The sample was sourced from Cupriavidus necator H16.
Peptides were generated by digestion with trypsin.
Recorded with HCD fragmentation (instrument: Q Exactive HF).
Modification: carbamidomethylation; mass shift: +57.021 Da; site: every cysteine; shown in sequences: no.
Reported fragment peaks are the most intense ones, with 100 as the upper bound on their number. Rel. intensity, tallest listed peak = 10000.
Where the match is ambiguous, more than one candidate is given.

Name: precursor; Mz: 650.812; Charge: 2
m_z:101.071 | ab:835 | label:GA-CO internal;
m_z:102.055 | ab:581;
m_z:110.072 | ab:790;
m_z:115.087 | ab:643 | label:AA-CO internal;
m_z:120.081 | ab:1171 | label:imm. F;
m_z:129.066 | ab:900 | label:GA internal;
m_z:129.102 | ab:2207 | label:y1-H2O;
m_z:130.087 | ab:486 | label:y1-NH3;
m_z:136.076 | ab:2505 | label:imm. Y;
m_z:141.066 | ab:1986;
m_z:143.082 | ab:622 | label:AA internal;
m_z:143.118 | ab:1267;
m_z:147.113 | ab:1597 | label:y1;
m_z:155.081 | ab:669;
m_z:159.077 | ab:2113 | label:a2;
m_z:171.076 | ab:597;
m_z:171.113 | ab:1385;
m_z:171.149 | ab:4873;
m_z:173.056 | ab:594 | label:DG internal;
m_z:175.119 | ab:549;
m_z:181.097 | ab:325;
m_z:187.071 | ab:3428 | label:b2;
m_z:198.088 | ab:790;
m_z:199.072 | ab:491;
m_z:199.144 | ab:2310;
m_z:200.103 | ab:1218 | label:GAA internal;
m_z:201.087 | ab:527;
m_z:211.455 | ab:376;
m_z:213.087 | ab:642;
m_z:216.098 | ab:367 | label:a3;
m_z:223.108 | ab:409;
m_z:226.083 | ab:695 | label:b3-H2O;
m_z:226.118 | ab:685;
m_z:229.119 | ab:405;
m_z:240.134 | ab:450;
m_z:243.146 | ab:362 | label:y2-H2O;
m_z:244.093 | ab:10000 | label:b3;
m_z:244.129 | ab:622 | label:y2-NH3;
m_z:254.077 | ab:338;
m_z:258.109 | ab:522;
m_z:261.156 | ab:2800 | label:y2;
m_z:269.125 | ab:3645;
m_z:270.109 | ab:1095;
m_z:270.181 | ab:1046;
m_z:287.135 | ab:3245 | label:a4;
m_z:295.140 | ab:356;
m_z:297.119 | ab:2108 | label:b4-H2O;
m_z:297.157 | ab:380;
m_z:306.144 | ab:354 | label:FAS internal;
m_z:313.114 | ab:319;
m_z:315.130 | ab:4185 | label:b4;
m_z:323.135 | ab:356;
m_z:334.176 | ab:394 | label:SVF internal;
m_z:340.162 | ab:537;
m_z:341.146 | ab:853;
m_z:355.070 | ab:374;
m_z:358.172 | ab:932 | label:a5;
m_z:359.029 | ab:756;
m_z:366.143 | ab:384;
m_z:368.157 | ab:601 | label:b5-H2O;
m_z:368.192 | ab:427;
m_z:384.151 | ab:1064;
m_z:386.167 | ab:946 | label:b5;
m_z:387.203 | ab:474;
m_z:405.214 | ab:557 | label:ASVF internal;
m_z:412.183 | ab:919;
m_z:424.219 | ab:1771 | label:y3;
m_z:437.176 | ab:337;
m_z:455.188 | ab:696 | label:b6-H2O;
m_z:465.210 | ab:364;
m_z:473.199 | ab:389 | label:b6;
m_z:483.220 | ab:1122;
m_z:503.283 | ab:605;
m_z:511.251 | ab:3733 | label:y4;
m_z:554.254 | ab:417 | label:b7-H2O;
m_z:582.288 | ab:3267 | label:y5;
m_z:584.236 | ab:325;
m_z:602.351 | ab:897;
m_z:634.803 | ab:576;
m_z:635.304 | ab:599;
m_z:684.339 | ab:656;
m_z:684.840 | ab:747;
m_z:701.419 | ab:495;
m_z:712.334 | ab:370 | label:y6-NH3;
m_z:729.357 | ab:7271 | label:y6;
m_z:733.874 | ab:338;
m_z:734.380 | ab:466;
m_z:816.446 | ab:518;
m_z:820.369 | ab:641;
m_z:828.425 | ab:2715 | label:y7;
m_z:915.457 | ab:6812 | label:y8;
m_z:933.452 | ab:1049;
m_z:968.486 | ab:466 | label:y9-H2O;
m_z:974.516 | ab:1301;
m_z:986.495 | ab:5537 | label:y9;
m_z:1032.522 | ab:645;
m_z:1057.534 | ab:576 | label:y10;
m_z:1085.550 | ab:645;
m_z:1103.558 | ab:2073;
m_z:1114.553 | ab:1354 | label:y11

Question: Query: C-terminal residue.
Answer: K, that is, lysine.

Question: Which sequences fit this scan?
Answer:
- ADGAASVFASYNK (99%)
Probably co-isolated: VVEGTDVVDQIK (2+, m/z 651.35): b2 199.144, y4 503.283, y5 602.351, y6 701.419, y7 816.446, y9 974.516, y10 1103.558